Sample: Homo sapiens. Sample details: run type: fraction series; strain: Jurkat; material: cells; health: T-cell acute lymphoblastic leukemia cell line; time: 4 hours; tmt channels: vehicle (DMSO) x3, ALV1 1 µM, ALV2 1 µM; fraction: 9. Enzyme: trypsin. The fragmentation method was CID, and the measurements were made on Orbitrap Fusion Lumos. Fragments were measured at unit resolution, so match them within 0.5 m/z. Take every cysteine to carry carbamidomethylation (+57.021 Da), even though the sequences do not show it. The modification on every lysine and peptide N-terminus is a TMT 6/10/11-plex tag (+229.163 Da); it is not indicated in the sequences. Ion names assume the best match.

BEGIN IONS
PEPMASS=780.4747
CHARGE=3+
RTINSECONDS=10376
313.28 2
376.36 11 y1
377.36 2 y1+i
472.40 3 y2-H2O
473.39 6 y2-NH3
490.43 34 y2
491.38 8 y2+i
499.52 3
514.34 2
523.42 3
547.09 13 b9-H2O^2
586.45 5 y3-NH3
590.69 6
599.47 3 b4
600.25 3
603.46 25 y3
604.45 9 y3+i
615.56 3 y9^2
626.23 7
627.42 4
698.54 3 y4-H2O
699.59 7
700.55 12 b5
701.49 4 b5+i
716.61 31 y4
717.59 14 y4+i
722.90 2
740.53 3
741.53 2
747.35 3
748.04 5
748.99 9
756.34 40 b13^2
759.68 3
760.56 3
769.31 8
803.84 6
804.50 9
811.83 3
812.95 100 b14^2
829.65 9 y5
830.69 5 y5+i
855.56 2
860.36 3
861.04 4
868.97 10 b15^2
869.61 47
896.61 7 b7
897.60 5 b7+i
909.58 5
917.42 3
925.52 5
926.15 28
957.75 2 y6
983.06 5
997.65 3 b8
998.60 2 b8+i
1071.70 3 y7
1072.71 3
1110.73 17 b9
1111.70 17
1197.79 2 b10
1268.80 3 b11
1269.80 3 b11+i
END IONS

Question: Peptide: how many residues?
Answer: A total of 18 residues.

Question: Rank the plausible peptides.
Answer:
* LGAQTPVTISANQIILNK [0.99]

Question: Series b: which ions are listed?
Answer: b4, b5, b7, b8, b9, b10, b11, b13, b14 and b15.

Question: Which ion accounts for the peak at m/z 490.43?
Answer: The ion at m/z 490.43 is y2, corresponding to the last 2 residues (NK), charge 1+.

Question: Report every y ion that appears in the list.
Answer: y1, y2, y3, y4, y5, y6, y7 and y9.